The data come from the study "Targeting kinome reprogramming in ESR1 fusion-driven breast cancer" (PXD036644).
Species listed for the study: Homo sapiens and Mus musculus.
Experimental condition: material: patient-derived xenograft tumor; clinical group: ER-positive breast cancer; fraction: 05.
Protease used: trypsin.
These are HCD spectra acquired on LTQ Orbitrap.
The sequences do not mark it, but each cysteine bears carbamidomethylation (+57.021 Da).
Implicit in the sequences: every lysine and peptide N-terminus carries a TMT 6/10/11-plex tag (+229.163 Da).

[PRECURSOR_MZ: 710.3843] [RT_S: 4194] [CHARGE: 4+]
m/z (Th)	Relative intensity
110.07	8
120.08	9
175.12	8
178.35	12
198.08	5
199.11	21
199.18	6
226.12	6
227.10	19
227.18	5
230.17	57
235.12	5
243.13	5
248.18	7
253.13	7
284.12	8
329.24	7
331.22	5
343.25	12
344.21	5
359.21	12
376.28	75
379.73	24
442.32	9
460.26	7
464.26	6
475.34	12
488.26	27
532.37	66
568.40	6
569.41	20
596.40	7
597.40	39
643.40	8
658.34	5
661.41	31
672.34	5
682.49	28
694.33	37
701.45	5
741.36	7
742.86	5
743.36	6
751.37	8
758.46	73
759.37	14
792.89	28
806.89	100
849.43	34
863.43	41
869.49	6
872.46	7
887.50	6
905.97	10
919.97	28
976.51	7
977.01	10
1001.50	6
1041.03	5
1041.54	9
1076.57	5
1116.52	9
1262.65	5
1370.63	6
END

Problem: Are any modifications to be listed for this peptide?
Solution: Negative.

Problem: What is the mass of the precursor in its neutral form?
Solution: 2837.508 Da, from (m/z − 1.00728) × 4.

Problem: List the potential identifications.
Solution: EEPSSIEDRDPQILLEPEGVK (very strong)

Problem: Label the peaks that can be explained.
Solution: int(EP-28) at 199.11 | int(IL-28) at 199.18 | int(PQ) at 226.12 | int(EP) at 227.10 | int(IL) at 227.18 | intact tag at 230.17 | int(IE) at 243.13 | int(PEG) at 284.12 | a(1) at 331.22 | b(1) at 359.21 | y(1) at 376.28 | y(5)^2 at 379.73 | a(2) at 460.26 | y(2) at 475.34 | b(2) at 488.26 | y(3) at 532.37 | y(4)-18 at 643.40 | y(4) at 661.41 | b(4) at 672.34 | b(10)^2 at 694.33 | b(5)-18 at 741.36 | b(11)^2 at 742.86 | b(11)^2 13C at 743.36 | y(5) at 758.46 | b(5) at 759.37 | b(12)^2 at 806.89 | b(13)^2 at 863.43 | y(6)-18 at 869.49 | b(6) at 872.46 | y(6) at 887.50 | b(14)^2 at 919.97 | b(15)^2 at 976.51 | b(15)^2 13C at 977.01 | b(7) at 1001.50 | b(16)^2 at 1041.03 | b(16)^2 13C at 1041.54 | b(8) at 1116.52 | b(10)-17 at 1370.63

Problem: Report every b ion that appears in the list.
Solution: b1, b2, b4, b5, b6, b7, b8, b10, b11, b12, b13, b14, b15 and b16.